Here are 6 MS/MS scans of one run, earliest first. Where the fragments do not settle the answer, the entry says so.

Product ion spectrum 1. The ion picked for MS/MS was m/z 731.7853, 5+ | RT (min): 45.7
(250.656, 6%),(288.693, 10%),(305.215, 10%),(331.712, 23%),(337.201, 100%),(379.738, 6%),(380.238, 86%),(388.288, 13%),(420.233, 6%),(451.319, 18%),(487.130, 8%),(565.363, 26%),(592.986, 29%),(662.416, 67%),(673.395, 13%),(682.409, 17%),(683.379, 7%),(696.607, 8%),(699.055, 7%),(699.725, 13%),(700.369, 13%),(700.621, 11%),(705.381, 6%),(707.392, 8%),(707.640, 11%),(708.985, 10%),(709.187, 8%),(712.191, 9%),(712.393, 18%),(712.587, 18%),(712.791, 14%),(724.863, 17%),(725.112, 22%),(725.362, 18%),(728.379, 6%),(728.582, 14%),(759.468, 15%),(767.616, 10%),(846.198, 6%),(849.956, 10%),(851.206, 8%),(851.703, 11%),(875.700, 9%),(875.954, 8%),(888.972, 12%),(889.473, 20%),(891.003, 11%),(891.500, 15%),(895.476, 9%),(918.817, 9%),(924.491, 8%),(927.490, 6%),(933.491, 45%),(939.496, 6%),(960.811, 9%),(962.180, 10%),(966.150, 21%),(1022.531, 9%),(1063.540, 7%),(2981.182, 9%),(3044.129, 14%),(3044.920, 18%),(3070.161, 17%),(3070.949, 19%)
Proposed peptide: [+304.2071]-RPN[+0.9840]K[+304.2071]QEES[+79.9663]ESPVDRPLTENPPNK[+304.2071], 0.90
Elemental formula: C135[13C]21H256N37[15N]6O54P; Mass error: +0.8 ppm
Fragment assignments:
(250.656, 6%) [unknown],(288.693, 10%) [unknown],(305.215, 10%) [cleaved tag],(331.712, 23%) [y3^2],(337.201, 100%) [b3^2],(379.738, 6%) [unknown],(380.238, 86%) [y4^2],(388.288, 13%) [unknown],(420.233, 6%) [unknown],(451.319, 18%) [y1],(487.130, 8%) [unknown],(565.363, 26%) [y2],(592.986, 29%) [unknown],(662.416, 67%) [y3],(673.395, 13%) [b3],(682.409, 17%) [unknown],(683.379, 7%) [unknown],(696.607, 8%) [unknown],(699.055, 7%) [unknown],(699.725, 13%) [unknown],(700.369, 13%) [unknown],(700.621, 11%) [unknown],(705.381, 6%) [unknown],(707.392, 8%) [unknown],(707.640, 11%) [unknown],(708.985, 10%) [unknown],(709.187, 8%) [unknown],(712.191, 9%) [parent-H3PO4^5],(712.393, 18%) [parent-H3PO4^5 iso1],(712.587, 18%) [parent-H3PO4^5 iso2],(712.791, 14%) [parent-H3PO4^5 iso3],(724.863, 17%) [unknown],(725.112, 22%) [unknown],(725.362, 18%) [unknown],(728.379, 6%) [parent-NH3^5],(728.582, 14%) [parent-NH3^5 iso1],(759.468, 15%) [y4],(767.616, 10%) [unknown],(846.198, 6%) [unknown],(849.956, 10%) [unknown],(851.206, 8%) [unknown],(851.703, 11%) [unknown],(875.700, 9%) [unknown],(875.954, 8%) [unknown],(888.972, 12%) [b10-H3PO4^2],(889.473, 20%) [b10-H3PO4^2 iso1],(891.003, 11%) [y13^2],(891.500, 15%) [y13^2 iso1],(895.476, 9%) [unknown],(918.817, 9%) [unknown],(924.491, 8%) [unknown],(927.490, 6%) [unknown],(933.491, 45%) [unknown],(939.496, 6%) [unknown],(960.811, 9%) [unknown],(962.180, 10%) [unknown],(966.150, 21%) [b19^3],(1022.531, 9%) [unknown],(1063.540, 7%) [unknown],(2981.182, 9%) [unknown],(3044.129, 14%) [unknown],(3044.920, 18%) [unknown],(3070.161, 17%) [unknown],(3070.949, 19%) [unknown]

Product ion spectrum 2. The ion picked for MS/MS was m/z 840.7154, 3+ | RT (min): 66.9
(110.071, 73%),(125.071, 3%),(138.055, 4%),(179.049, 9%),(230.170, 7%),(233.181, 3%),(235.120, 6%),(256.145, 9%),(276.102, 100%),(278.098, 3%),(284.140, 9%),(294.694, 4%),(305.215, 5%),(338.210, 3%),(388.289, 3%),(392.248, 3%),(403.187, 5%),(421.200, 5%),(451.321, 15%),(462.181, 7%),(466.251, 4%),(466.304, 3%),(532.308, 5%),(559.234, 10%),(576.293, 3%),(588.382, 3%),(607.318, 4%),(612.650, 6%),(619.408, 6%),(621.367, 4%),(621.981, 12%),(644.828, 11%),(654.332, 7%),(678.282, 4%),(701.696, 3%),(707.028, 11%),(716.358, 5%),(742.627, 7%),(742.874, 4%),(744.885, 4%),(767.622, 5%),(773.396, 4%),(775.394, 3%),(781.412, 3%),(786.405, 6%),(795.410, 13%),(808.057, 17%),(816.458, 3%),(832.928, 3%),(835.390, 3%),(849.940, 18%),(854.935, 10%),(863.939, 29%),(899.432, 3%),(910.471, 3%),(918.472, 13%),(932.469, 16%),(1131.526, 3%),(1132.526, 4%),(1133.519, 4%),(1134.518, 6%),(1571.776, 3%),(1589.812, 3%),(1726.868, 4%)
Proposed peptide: [+304.2071]-SAS[+79.9663]QDRLEDVTTHHPWPC[+57.0215], 0.90; alternatively [+304.2071]-S[+79.9663]ASQDRLEDVTTHHPWPC[+57.0215], 0.05
The site of the modification is ambiguous.
Elemental formula: C98[13C]7H160N29[15N]2O37PS; Mass error: +0.7 ppm; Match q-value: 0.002; Termini: one end was not made by the enzyme
Fragment assignments for the leading candidate:
(110.071, 73%) [immonium H],(125.071, 3%) [unknown],(138.055, 4%) [unknown],(179.049, 9%) [y1],(230.170, 7%) [unknown],(233.181, 3%) [unknown],(235.120, 6%) [internal HP],(256.145, 9%) [internal PW-CO],(276.102, 100%) [y2],(278.098, 3%) [unknown],(284.140, 9%) [internal PW],(294.694, 4%) [unknown],(305.215, 5%) [cleaved tag],(338.210, 3%) [unknown],(388.289, 3%) [unknown],(392.248, 3%) [b1],(403.187, 5%) [unknown],(421.200, 5%) [internal HPW],(451.321, 15%) [unknown],(462.181, 7%) [y3],(466.251, 4%) [b6-H3PO4^2],(466.304, 3%) [unknown],(532.308, 5%) [b3-H3PO4],(559.234, 10%) [y4],(576.293, 3%) [unknown],(588.382, 3%) [unknown],(607.318, 4%) [unknown],(612.650, 6%) [unknown],(619.408, 6%) [unknown],(621.367, 4%) [unknown],(621.981, 12%) [unknown],(644.828, 11%) [b9-H3PO4^2],(654.332, 7%) [unknown],(678.282, 4%) [unknown],(701.696, 3%) [unknown],(707.028, 11%) [unknown],(716.358, 5%) [unknown],(742.627, 7%) [unknown],(742.874, 4%) [unknown],(744.885, 4%) [b11-H3PO4^2],(767.622, 5%) [unknown],(773.396, 4%) [unknown],(775.394, 3%) [b5-H3PO4],(781.412, 3%) [unknown],(786.405, 6%) [unknown],(795.410, 13%) [b12-H3PO4^2],(808.057, 17%) [parent-H3PO4^3],(816.458, 3%) [unknown],(832.928, 3%) [unknown],(835.390, 3%) [b12-H2O^2],(849.940, 18%) [unknown],(854.935, 10%) [unknown],(863.939, 29%) [b13-H3PO4^2],(899.432, 3%) [unknown],(910.471, 3%) [unknown],(918.472, 13%) [unknown],(932.469, 16%) [b14-H3PO4^2],(1131.526, 3%) [unknown],(1132.526, 4%) [unknown],(1133.519, 4%) [unknown],(1134.518, 6%) [y9],(1571.776, 3%) [unknown],(1589.812, 3%) [b12-H3PO4],(1726.868, 4%) [b13-H3PO4]

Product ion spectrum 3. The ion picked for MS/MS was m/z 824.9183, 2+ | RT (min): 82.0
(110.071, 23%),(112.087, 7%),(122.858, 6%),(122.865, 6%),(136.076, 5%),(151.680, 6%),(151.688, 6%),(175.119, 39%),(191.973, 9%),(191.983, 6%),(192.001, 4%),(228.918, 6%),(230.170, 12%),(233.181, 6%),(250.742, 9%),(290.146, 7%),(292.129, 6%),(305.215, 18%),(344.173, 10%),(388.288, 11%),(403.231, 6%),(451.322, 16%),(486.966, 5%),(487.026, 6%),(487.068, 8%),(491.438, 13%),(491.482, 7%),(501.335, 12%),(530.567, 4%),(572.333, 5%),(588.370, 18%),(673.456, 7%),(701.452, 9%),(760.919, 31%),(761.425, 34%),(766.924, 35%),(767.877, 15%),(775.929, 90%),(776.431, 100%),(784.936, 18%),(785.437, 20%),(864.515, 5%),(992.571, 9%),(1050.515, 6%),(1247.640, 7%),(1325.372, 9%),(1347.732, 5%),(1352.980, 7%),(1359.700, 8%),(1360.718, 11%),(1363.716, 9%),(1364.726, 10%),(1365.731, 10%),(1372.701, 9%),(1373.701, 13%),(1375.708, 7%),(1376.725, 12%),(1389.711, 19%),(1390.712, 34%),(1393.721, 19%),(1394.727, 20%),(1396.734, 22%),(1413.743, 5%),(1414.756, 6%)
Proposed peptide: [+304.2071]-PVSIYQS[+79.9663]SIDR, 0.50; alternatively [+304.2071]-PVSIYQSS[+79.9663]IDR, 0.50
The site of the modification is ambiguous.
Fragment assignments for the leading candidate:
(110.071, 23%) [unknown],(112.087, 7%) [immonium R-NH3],(122.858, 6%) [unknown],(122.865, 6%) [unknown],(136.076, 5%) [immonium Y],(151.680, 6%) [unknown],(151.688, 6%) [unknown],(175.119, 39%) [y1],(191.973, 9%) [unknown],(191.983, 6%) [unknown],(192.001, 4%) [unknown],(228.918, 6%) [unknown],(230.170, 12%) [unknown],(233.181, 6%) [unknown],(250.742, 9%) [unknown],(290.146, 7%) [y2],(292.129, 6%) [unknown],(305.215, 18%) [cleaved tag],(344.173, 10%) [y6-H3PO4^2],(388.288, 11%) [unknown],(403.231, 6%) [y3],(451.322, 16%) [unknown],(486.966, 5%) [unknown],(487.026, 6%) [unknown],(487.068, 8%) [unknown],(491.438, 13%) [unknown],(491.482, 7%) [unknown],(501.335, 12%) [b2],(530.567, 4%) [unknown],(572.333, 5%) [unknown],(588.370, 18%) [b3],(673.456, 7%) [a4],(701.452, 9%) [b4],(760.919, 31%) [unknown],(761.425, 34%) [unknown],(766.924, 35%) [unknown],(767.877, 15%) [unknown],(775.929, 90%) [parent-H3PO4^2],(776.431, 100%) [parent-H3PO4^2 iso1],(784.936, 18%) [unknown],(785.437, 20%) [unknown],(864.515, 5%) [b5],(992.571, 9%) [b6],(1050.515, 6%) [y9-H3PO4],(1247.640, 7%) [unknown],(1325.372, 9%) [unknown],(1347.732, 5%) [unknown],(1352.980, 7%) [unknown],(1359.700, 8%) [b9],(1360.718, 11%) [unknown],(1363.716, 9%) [unknown],(1364.726, 10%) [unknown],(1365.731, 10%) [unknown],(1372.701, 9%) [unknown],(1373.701, 13%) [unknown],(1375.708, 7%) [unknown],(1376.725, 12%) [unknown],(1389.711, 19%) [unknown],(1390.712, 34%) [unknown],(1393.721, 19%) [unknown],(1394.727, 20%) [unknown],(1396.734, 22%) [unknown],(1413.743, 5%) [unknown],(1414.756, 6%) [unknown]

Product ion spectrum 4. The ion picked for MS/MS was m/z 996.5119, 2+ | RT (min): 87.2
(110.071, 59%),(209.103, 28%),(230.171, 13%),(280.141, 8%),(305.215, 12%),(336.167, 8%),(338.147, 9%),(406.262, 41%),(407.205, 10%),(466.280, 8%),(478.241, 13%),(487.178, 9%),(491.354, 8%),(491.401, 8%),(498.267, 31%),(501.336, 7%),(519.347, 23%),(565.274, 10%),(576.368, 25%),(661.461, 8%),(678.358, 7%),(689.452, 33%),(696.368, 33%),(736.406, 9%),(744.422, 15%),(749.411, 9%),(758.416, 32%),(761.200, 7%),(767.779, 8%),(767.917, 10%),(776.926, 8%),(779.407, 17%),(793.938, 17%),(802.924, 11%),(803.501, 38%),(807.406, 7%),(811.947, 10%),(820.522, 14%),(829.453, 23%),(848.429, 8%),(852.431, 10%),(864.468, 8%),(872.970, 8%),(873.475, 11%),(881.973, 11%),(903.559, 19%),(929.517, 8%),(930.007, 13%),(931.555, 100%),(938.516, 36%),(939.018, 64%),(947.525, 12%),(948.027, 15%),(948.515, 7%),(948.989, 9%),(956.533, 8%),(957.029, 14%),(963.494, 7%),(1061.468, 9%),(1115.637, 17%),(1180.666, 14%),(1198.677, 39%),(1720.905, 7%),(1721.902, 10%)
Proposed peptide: [+304.2071]-TIGLNQPST[+79.9663]PTHAASI, 0.98
Elemental formula: C77[13C]7H140N21[15N]2O30P; Mass error: +2.2 ppm; Termini: one end was not made by the enzyme
Fragment assignments:
(110.071, 59%) [immonium H],(209.103, 28%) [internal HA],(230.171, 13%) [unknown],(280.141, 8%) [internal HAA],(305.215, 12%) [cleaved tag],(336.167, 8%) [internal PTH],(338.147, 9%) [unknown],(406.262, 41%) [b1],(407.205, 10%) [internal PTHA],(466.280, 8%) [unknown],(478.241, 13%) [internal PTHAA],(487.178, 9%) [unknown],(491.354, 8%) [a2],(491.401, 8%) [unknown],(498.267, 31%) [y5],(501.336, 7%) [b2-H2O],(519.347, 23%) [b2],(565.274, 10%) [internal PTHAAS],(576.368, 25%) [b3],(661.461, 8%) [a4],(678.358, 7%) [y7-H2O],(689.452, 33%) [b4],(696.368, 33%) [y7],(736.406, 9%) [unknown],(744.422, 15%) [unknown],(749.411, 9%) [unknown],(758.416, 32%) [unknown],(761.200, 7%) [unknown],(767.779, 8%) [unknown],(767.917, 10%) [unknown],(776.926, 8%) [unknown],(779.407, 17%) [y8-H3PO4],(793.938, 17%) [unknown],(802.924, 11%) [unknown],(803.501, 38%) [b5],(807.406, 7%) [b12-H2O^2],(811.947, 10%) [unknown],(820.522, 14%) [unknown],(829.453, 23%) [unknown],(848.429, 8%) [unknown],(852.431, 10%) [unknown],(864.468, 8%) [unknown],(872.970, 8%) [unknown],(873.475, 11%) [unknown],(881.973, 11%) [b15-H3PO4^2],(903.559, 19%) [a6],(929.517, 8%) [unknown],(930.007, 13%) [unknown],(931.555, 100%) [b6],(938.516, 36%) [unknown],(939.018, 64%) [unknown],(947.525, 12%) [parent-H3PO4^2],(948.027, 15%) [parent-H3PO4^2 iso1],(948.515, 7%) [unknown],(948.989, 9%) [unknown],(956.533, 8%) [unknown],(957.029, 14%) [unknown],(963.494, 7%) [y10-H3PO4],(1061.468, 9%) [y10],(1115.637, 17%) [b8],(1180.666, 14%) [unknown],(1198.677, 39%) [b9-H3PO4],(1720.905, 7%) [unknown],(1721.902, 10%) [unknown]

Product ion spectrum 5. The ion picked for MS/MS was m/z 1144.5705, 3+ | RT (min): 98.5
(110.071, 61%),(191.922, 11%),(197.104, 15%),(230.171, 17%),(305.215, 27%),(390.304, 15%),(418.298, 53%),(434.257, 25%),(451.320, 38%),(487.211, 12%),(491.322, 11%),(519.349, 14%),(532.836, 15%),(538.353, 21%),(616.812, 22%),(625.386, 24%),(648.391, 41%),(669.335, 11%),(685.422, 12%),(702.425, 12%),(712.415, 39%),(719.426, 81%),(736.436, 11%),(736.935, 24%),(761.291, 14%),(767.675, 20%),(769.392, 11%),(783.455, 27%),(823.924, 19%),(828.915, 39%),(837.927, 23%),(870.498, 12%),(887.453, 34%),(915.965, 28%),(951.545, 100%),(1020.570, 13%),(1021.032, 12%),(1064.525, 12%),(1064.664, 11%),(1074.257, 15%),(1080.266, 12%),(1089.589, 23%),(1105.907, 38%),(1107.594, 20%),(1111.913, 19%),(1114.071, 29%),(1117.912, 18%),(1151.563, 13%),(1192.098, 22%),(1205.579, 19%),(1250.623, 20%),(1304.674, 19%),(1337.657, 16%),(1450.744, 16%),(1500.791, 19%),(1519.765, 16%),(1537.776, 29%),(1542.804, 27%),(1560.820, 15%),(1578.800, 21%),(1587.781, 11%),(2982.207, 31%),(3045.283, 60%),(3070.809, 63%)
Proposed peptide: [+304.2071]-LTEAPSC[+57.0215]SVSISHVGPIADSS[+79.9663]PAASSSK[+304.2071] as its M+1 isotope, 0.85
Elemental formula: C130[13C]14H239N34[15N]4O53PS
Fragment assignments:
(110.071, 61%) [immonium H],(191.922, 11%) [unknown],(197.104, 15%) [unknown],(230.171, 17%) [unknown],(305.215, 27%) [cleaved tag],(390.304, 15%) [a1],(418.298, 53%) [b1],(434.257, 25%) [unknown],(451.320, 38%) [y1],(487.211, 12%) [unknown],(491.322, 11%) [unknown],(519.349, 14%) [b2],(532.836, 15%) [unknown],(538.353, 21%) [y2],(616.812, 22%) [unknown],(625.386, 24%) [y3],(648.391, 41%) [b3],(669.335, 11%) [unknown],(685.422, 12%) [unknown],(702.425, 12%) [unknown],(712.415, 39%) [y4],(719.426, 81%) [b4],(736.436, 11%) [unknown],(736.935, 24%) [unknown],(761.291, 14%) [unknown],(767.675, 20%) [unknown],(769.392, 11%) [unknown],(783.455, 27%) [y5],(823.924, 19%) [unknown],(828.915, 39%) [unknown],(837.927, 23%) [unknown],(870.498, 12%) [unknown],(887.453, 34%) [unknown],(915.965, 28%) [unknown],(951.545, 100%) [y7],(1020.570, 13%) [y8-H3PO4],(1021.032, 12%) [unknown],(1064.525, 12%) [unknown],(1064.664, 11%) [unknown],(1074.257, 15%) [unknown],(1080.266, 12%) [unknown],(1089.589, 23%) [unknown],(1105.907, 38%) [unknown],(1107.594, 20%) [y9-H3PO4],(1111.913, 19%) [unknown],(1114.071, 29%) [unknown],(1117.912, 18%) [unknown],(1151.563, 13%) [unknown],(1192.098, 22%) [unknown],(1205.579, 19%) [y9],(1250.623, 20%) [unknown],(1304.674, 19%) [unknown],(1337.657, 16%) [unknown],(1450.744, 16%) [unknown],(1500.791, 19%) [unknown],(1519.765, 16%) [unknown],(1537.776, 29%) [unknown],(1542.804, 27%) [unknown],(1560.820, 15%) [y14-H3PO4],(1578.800, 21%) [unknown],(1587.781, 11%) [unknown],(2982.207, 31%) [unknown],(3045.283, 60%) [unknown],(3070.809, 63%) [unknown]

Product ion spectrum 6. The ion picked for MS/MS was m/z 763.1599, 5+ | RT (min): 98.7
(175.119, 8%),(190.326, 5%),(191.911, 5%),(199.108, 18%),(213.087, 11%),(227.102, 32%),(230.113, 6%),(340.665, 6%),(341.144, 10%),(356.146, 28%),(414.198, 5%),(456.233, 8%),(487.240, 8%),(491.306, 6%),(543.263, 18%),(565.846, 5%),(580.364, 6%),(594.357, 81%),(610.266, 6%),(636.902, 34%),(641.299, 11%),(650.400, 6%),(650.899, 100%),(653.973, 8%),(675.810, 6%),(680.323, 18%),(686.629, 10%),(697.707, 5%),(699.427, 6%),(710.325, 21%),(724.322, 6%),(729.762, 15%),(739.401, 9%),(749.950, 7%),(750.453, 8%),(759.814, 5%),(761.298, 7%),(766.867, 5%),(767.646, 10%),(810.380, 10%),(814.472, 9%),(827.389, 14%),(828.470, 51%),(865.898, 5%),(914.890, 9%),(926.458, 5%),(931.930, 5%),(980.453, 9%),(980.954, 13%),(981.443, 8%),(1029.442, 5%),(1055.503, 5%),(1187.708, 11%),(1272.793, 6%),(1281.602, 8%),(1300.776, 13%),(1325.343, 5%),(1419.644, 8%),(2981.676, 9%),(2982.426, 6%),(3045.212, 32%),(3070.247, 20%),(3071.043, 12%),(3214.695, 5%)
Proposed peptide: [+304.2071]-TRPTILGSGLPEEPDQSLS[+79.9663]S[+79.9663]PEEVFHSGHSR as its M+1 isotope, 0.50; alternatively [+304.2071]-TRPTILGSGLPEEPDQS[+79.9663]LSS[+79.9663]PEEVFHSGHSR as its M+1 isotope, 0.40
The site of the modification is ambiguous.
Fragment assignments for the leading candidate:
(175.119, 8%) [y1],(190.326, 5%) [unknown],(191.911, 5%) [unknown],(199.108, 18%) [internal PT],(213.087, 11%) [internal PD],(227.102, 32%) [internal PE],(230.113, 6%) [unknown],(340.665, 6%) [y6^2],(341.144, 10%) [internal PDQ],(356.146, 28%) [internal PEE],(414.198, 5%) [y7^2],(456.233, 8%) [y4],(487.240, 8%) [unknown],(491.306, 6%) [unknown],(543.263, 18%) [y5],(565.846, 5%) [b8^2],(580.364, 6%) [unknown],(594.357, 81%) [b9^2],(610.266, 6%) [unknown],(636.902, 34%) [unknown],(641.299, 11%) [y11^2],(650.400, 6%) [unknown],(650.899, 100%) [b10^2],(653.973, 8%) [unknown],(675.810, 6%) [y12-H3PO4^2],(680.323, 18%) [y6],(686.629, 10%) [unknown],(697.707, 5%) [unknown],(699.427, 6%) [b11^2],(710.325, 21%) [unknown],(724.322, 6%) [unknown],(729.762, 15%) [unknown],(739.401, 9%) [unknown],(749.950, 7%) [unknown],(750.453, 8%) [unknown],(759.814, 5%) [unknown],(761.298, 7%) [unknown],(766.867, 5%) [unknown],(767.646, 10%) [unknown],(810.380, 10%) [unknown],(814.472, 9%) [unknown],(827.389, 14%) [y7],(828.470, 51%) [b13^2],(865.898, 5%) [unknown],(914.890, 9%) [unknown],(926.458, 5%) [y8],(931.930, 5%) [unknown],(980.453, 9%) [unknown],(980.954, 13%) [unknown],(981.443, 8%) [unknown],(1029.442, 5%) [y18-H3PO4^2],(1055.503, 5%) [y9],(1187.708, 11%) [b9],(1272.793, 6%) [unknown],(1281.602, 8%) [y11],(1300.776, 13%) [unknown],(1325.343, 5%) [unknown],(1419.644, 8%) [unknown],(2981.676, 9%) [unknown],(2982.426, 6%) [unknown],(3045.212, 32%) [unknown],(3070.247, 20%) [unknown],(3071.043, 12%) [unknown],(3214.695, 5%) [unknown]

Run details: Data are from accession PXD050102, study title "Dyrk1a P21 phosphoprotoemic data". The sample material stems from Mus musculus. The sample: material: whole brain; time: postnatal day 21; extract: phosphopeptide immunoaffinity enrichment. Protease used: trypsin. Instrument: Orbitrap Fusion; fragmentation: HCD.